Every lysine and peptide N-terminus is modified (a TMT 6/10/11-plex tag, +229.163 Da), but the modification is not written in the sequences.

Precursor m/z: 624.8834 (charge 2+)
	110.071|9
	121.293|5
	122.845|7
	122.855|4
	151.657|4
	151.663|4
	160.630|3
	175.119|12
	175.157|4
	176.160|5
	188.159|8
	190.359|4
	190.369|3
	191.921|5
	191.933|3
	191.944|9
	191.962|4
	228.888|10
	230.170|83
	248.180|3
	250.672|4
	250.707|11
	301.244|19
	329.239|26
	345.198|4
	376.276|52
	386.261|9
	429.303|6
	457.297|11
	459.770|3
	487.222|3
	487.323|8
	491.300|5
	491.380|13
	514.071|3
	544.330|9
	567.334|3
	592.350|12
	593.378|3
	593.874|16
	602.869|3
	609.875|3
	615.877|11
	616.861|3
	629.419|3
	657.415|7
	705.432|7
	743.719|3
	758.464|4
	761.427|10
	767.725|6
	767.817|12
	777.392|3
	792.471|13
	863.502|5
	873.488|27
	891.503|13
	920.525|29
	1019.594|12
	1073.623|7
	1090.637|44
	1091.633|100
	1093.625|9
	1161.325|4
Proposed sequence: VGASLTDK
Chance of being right: 99%
Competing matches: -
Error: +2.5 ppm | Intensity explained: 45% | Bond coverage: 7 of 7 | Taxon: Lacticaseibacillus rhamnosus | Precursor neutral mass: 1247.752 Da
Assignments: 376.276: y1, 491.300: y2, 592.350: y3, 705.432: y4, 792.471: y5, 863.502: y6, 920.525: y7, 329.239: b1, 386.261: b2, 457.297: b3, 544.330: b4, 657.415: b5, 758.464: b6, 873.488: b7, 301.244: a1, 429.303: a3, 629.419: a5, 615.877: p-H2O++, 230.170: whole tag

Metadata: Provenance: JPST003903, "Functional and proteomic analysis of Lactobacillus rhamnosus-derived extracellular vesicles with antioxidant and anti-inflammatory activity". The sample was sourced from Lacticaseibacillus rhamnosus. The sample: strain: BS-Pro-8 (KCTC 15876BP); material: bacterial vesicles (extracellular vesicles and cell-derived vesicles, pooled); method: TMT 6-plex, nano-LC C18, Orbitrap Exploris 480; tmt channels: extracellular vesicles and cell-derived vesicles. Proteins were subjected to digestion with trypsin. Ion dissociation was performed by HCD.